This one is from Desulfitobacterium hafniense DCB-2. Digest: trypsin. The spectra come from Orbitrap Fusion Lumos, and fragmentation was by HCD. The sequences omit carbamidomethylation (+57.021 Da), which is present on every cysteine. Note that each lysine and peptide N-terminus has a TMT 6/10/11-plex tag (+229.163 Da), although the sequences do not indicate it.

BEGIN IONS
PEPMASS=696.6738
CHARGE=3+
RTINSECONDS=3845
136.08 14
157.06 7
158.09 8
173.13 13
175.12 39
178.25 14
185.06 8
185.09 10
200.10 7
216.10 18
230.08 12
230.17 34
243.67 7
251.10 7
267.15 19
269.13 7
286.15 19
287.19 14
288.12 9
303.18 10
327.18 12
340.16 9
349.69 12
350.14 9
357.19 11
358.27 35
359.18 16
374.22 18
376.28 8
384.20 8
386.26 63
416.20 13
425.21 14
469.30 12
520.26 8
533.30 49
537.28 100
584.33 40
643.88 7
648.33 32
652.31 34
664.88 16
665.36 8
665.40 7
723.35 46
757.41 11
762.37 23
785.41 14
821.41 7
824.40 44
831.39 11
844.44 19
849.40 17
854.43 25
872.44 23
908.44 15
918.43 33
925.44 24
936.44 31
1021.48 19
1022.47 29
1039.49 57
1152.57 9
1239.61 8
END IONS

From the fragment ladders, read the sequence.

With a charge of 3+, the precursor at m/z 696.6738 amounts to 2087.000 Da as a neutral molecule.

y ions read from the C-terminal end; the starting point is water plus a proton (19.018):
y1 175.12: +156.10 = R
y2 303.18: +128.06 = Q
y3 374.22: +71.04 = A
y4 537.28: +163.06 = Y
y5 652.31: +115.03 = D
y6 723.35: +71.04 = A
y7 824.40: +101.05 = T
y8 925.44: +101.04 = T
y9 1039.49: +114.05 = N
y10 1152.57: +113.08 = L/I
y11 1239.61: +87.04 = S
From the final y ion to the full peptide (MH+): 848.40 = residues not identified by this step

b series | from N-terminus | start H+ (1.007):
b1 287.19: +286.18 = G with the terminal +229.16
b2 386.26: +99.07 = V
b3 533.30: +147.04 = M(+15.99)
b4 648.33: +115.03 = D
b5 762.37: +114.04 = N
b6 849.40: +87.03 = S
b7 936.44: +87.04 = S

The matched peptide reads GVM[+15.9949]DNSSINTTADYAQR and has a calculated mass of 2086.979 Da. Caveat: nothing in these steps tells L from I.

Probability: 0.99
Interpreted peaks:
| m/z | ion |
|---|---|
| 175.12 | y1 |
| 303.18 | y2 |
| 374.22 | y3 |
| 537.28 | y4 |
| 652.31 | y5 |
| 723.35 | y6 |
| 824.40 | y7 |
| 925.44 | y8 |
| 1039.49 | y9 |
| 1152.57 | y10 |
| 1239.61 | y11 |
| 287.19 | b1 |
| 386.26 | b2 |
| 533.30 | b3 |
| 648.33 | b4 |
| 762.37 | b5 |
| 849.40 | b6 |
| 936.44 | b7 |
| 158.09 | y1-NH3 |
| 286.15 | y2-NH3 |
| 357.19 | y3-NH3 |
| 520.26 | y4-NH3 |
| 1021.48 | y9-H2O |
| 1022.47 | y9-NH3 |
| 469.30 | b3-CH4SO |
| 584.33 | b4-CH4SO |
| 785.41 | b6-CH4SO |
| 831.39 | b6-H2O |
| 872.44 | b7-CH4SO |
| 918.43 | b7-H2O |
| 358.27 | a2 |
| 821.41 | a6 |
| 908.44 | a7 |
| 200.10 | int. AQ |
| 216.10 | int. NT |
| 230.08 | int. DN |
| 288.12 | int. TAD |
| 350.14 | int. ADY |
| 136.08 | immonium Y |
| 230.17 | cleaved tag |